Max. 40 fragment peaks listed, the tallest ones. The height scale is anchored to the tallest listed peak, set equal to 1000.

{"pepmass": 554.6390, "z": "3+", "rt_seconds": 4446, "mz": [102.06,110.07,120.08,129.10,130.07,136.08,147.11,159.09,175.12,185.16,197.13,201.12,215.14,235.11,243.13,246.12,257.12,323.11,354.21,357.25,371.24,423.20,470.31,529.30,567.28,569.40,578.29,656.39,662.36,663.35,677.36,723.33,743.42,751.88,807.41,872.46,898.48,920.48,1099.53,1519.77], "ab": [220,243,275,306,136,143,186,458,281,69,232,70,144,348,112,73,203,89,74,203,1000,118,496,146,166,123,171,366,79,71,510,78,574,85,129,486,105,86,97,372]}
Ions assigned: 371.24 (y3); 743.42 (y6); 677.36 (b6); 470.31 (y4); 872.46 (y7); 159.09 (Imm-W); 656.39 (y5); 175.12 (y1); 197.13 (int(VP)); 102.06 (Imm-E); 578.29 (b5); 215.14 (int(LE-CO)); 136.08 (Imm-Y); 243.13 (int(LE)); 354.21 (y3-NH3)
Best candidate: KTYGQVLESWVPVR (high)
Mods: none; Elemental formula: C77H120N20O21; Calculated monoisotopic mass: 1660.8937 Da; Precursor mass error: +0.9 ppm; Matched intensity: 58%; Backbone bonds with an ion: 8 of 13; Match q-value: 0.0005; Protein match: NADH dehydrogenase [ubiquinone] 1 subunit C2 (ND-B14.5B, Q9VQM2); Residues: 103-116; Neutral mass: 1660.895 Da

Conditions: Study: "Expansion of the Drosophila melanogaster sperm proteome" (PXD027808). Taxon: Drosophila melanogaster. Sample conditions: strain: w1118; material: sperm from seminal vesicles; time: 7 days old; medium: cornmeal medium. Digestion of the proteins employed trypsin. MS/MS acquired on Q Exactive.